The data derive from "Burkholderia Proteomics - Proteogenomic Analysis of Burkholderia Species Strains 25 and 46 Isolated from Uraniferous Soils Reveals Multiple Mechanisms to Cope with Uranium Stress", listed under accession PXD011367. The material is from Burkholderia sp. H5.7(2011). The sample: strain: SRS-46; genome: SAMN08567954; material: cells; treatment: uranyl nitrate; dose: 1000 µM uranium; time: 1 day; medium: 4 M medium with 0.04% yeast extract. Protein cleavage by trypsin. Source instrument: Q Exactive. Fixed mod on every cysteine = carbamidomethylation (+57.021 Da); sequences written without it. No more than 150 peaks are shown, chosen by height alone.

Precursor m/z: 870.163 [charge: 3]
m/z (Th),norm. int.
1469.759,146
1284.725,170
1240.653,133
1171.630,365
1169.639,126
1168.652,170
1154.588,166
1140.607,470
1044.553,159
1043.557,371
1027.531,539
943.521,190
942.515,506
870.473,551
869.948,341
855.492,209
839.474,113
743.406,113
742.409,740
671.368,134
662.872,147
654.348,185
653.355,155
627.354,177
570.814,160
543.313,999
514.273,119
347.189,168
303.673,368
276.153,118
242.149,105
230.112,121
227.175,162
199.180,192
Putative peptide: not identified
Measured neutral mass: 2607.467 Da